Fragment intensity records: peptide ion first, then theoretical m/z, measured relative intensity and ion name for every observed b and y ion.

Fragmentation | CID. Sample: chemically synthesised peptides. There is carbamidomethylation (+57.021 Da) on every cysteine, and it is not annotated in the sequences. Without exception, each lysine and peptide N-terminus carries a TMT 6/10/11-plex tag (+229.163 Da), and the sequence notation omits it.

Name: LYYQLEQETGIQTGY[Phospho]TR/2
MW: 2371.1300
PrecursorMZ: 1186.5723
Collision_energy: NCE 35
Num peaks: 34
343.254 100 b1
488.218 20 y8++
506.318 370 b2
519.196 30 y3
576.218 140 y4
603.264 60 y10++
669.381 450 b3
677.265 360 y5
731.814 60 y12++
788.356 599 y13++
797.440 669 b4
805.324 60 y6
852.385 140 y14++
910.524 609 b5
918.408 260 y7
933.917 100 y15++
975.430 569 y8
1015.449 100 y16++
1039.566 999 b6
1076.477 649 y9
1167.625 589 b7
1205.520 50 y10
1296.667 659 b8
1333.578 70 y11
1397.715 290 b9
1454.736 280 b10
1462.621 130 y12
1567.821 569 b11
1575.705 310 y13
1695.879 330 b12
1703.764 30 y14
1796.927 90 b13
1853.948 40 b14
1866.827 230 y15

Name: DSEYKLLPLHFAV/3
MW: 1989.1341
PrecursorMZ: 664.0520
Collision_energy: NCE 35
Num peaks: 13
345.197 37 b1
398.739 19 y7++
473.251 55 y4
541.300 55 b5++
561.272 19 b3
597.842 185 b6++
654.384 740 b7++
683.388 92 y6
702.911 92 b8++
715.442 37 y10++
759.453 999 b9++
823.479 37 y12++
827.982 351 b10++

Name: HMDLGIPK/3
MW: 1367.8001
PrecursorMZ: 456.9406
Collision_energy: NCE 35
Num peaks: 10
237.168 540 y2++
293.710 20 y3++
363.694 41 b4++
376.276 102 y1
392.205 601 b5++
448.747 10 b6++
473.328 999 y2
643.434 10 y4
783.402 336 b5
896.486 163 b6

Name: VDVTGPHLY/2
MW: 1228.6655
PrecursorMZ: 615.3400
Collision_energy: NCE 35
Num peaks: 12
432.224 10 y3
444.266 70 b2
468.261 999 b7++
524.803 410 b8++
529.277 10 y4
543.334 20 b3
586.298 20 y5
644.382 40 b4
701.403 110 b5
786.414 30 y7
798.456 30 b6
935.515 40 b7

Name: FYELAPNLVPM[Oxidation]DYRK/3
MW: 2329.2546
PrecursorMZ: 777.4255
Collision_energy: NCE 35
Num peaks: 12
348.224 999 y3++
527.781 333 y6++
669.345 333 b3
695.440 166 y3
739.405 500 y10++
782.429 166 b4
831.466 333 y12++
853.466 999 b5
978.000 333 b14++
1054.555 666 y6
1064.561 166 b7
1276.714 333 b9

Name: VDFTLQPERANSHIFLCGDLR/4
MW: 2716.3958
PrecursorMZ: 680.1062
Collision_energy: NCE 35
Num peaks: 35
288.203 330 y2
403.230 10 y3
444.266 40 b2
460.251 30 y4
497.263 20 y8++
575.635 440 b13+++
591.334 20 b3
595.634 20 y15+++
613.330 370 b14+++
620.282 120 y5
638.320 10 y16+++
658.364 70 b9++
662.353 240 b15+++
666.330 10 y11++
692.382 50 b4
693.883 20 b10++
700.048 100 b16+++
733.366 140 y6
750.904 40 b11++
753.391 70 b17+++
758.720 30 y19+++
772.398 10 b18+++
794.420 180 b12++
805.466 100 b5
810.741 999 b19+++
848.435 30 b20+++
862.950 420 b13++
880.435 310 y7
892.947 130 y15++
919.492 100 b14++
933.524 20 b6
956.976 10 y16++
993.026 20 b15++
993.519 80 y8
1049.568 20 b16++

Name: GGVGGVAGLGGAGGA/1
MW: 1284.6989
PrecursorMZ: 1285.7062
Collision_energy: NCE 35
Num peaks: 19
443.282 180 b3
500.303 200 b4
557.324 430 b5
559.283 50 y8
630.321 40 y9
656.393 709 b6
727.430 849 b7
729.389 10 y10
784.451 889 b8
786.410 20 y11
843.432 60 y12
897.536 999 b9
942.500 40 y13
954.557 480 b10
999.522 60 y14
1011.578 569 b11
1082.616 899 b12
1139.637 579 b13
1196.658 849 b14

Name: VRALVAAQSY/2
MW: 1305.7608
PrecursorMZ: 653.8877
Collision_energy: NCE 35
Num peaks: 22
269.113 70 y2
329.239 20 b1
384.768 60 b5++
397.172 20 y3
420.287 110 b6++
455.805 170 b7++
468.209 10 y4
485.340 20 b2
519.835 999 b8++
539.246 60 y5
556.377 20 b3
563.351 470 b9++
638.314 10 y6
669.461 40 b4
751.398 80 y7
768.529 130 b5
822.436 70 y8
839.566 150 b6
910.604 270 b7
978.537 30 y9
1038.662 200 b8
1125.694 20 b9

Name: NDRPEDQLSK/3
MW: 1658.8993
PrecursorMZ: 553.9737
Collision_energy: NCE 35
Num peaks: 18
308.174 60 b3++
344.213 30 b1
376.276 70 y1
421.222 120 b5++
459.240 180 b2
463.308 240 y2
478.735 999 b6++
523.290 30 y7++
542.765 90 b7++
576.392 100 y3
599.307 80 b8++
601.341 230 y8++
615.341 20 b3
658.854 20 y9++
704.450 420 y4
819.477 40 y5
956.464 30 b6
1045.573 40 y7

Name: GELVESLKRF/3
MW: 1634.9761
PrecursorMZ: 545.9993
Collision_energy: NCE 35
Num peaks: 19
287.192 21 b1
322.187 21 y2
340.226 21 y3++
396.768 31 y4++
416.234 166 b2
440.284 999 y5++
504.806 21 y6++
529.318 260 b3
554.340 21 y7++
610.882 187 y8++
628.387 281 b4
657.905 187 b8++
675.403 42 y9++
679.445 21 y3
757.429 500 b5
844.461 52 b6
879.561 21 y5
957.545 10 b7
1008.604 10 y6

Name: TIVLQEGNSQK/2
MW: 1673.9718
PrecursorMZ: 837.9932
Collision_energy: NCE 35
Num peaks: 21
331.218 250 b1
376.276 310 y1
444.302 569 b2
504.334 110 y2
543.370 879 b3
591.366 210 y3
656.454 689 b4
672.888 20 y10++
705.409 160 y4
762.431 999 y5
784.513 470 b5
891.473 579 y6
913.556 599 b6
970.577 130 b7
1019.532 579 y7
1084.620 130 b8
1132.616 899 y8
1171.652 130 b9
1231.684 559 y9
1299.711 170 b10
1344.768 240 y10

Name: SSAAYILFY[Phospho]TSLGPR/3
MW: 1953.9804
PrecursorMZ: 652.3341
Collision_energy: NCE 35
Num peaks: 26
221.642 10 y4++
265.158 30 y5++
272.172 120 y2
317.202 20 b1
329.193 999 y3
404.234 20 b2
437.197 40 y7++
442.277 90 y4
475.271 70 b3
510.731 260 y8++
529.309 120 y5
546.308 130 b4
567.273 320 y9++
623.815 270 y10++
630.357 809 y6
709.372 120 b5
740.865 170 y12++
776.384 40 y13++
819.900 30 y14++
822.456 260 b6
873.387 170 y7
935.540 160 b7
1020.455 140 y8
1082.608 40 b8
1133.539 30 y9
1325.638 10 b9